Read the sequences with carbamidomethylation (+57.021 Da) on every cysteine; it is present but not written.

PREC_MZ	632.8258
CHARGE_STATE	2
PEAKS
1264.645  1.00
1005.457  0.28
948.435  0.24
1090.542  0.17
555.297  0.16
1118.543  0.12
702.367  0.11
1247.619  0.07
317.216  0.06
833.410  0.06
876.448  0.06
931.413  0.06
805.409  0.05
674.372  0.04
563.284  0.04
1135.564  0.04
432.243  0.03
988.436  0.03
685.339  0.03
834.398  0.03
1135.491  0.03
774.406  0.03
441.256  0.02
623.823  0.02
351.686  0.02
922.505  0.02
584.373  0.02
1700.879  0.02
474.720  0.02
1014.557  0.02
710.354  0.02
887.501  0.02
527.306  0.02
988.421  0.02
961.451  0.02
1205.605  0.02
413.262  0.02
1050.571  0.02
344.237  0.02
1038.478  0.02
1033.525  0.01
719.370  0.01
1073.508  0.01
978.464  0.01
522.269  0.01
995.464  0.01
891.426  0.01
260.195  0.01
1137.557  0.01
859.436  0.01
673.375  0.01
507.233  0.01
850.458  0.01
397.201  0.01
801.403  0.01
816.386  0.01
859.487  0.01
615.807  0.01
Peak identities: p 1264.645 | b9 1005.457 | b8 948.435 | y10-H2O 1090.542 | b5 555.297 | b10 1118.543 | b6 702.367 | y3 317.216 | b7 833.410 | b8-NH3 931.413 | a7 805.409 | a6 674.372 | y5 563.284 | y4 432.243 | b9-NH3 988.436 | b6-NH3 685.339 | b4 441.256 | p-H2O^2 623.823 | b6^2 351.686 | b8^2 474.720 | y6 710.354 | a5 527.306 | a4 413.262 | y9 995.464 | y2 260.195 | b7-NH3 816.386
Top candidate: RIGNNFMDGLK
Reliability: 99%
Could also be: none
PTMs: none | Molecular formula: C54H89N17O16S | Theoretical neutral mass: 1263.6394 Da | Bond coverage: 8 of 10 | Protein: Calponin-1 (Cnn1, Q08091) | Position in protein: 45-55 | Taxon: Mus musculus | Measured neutral mass: 1263.637 Da | Residues the ladder does not order: R1-I2, G3-N4

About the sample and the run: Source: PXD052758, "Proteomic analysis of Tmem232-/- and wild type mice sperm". Material from Mus musculus was analysed. Cleaved with trypsin. Note that the instrument was timsTOF Pro. Multiply charged fragments may be listed at their singly charged m/z, since the data were charge-deconvoluted.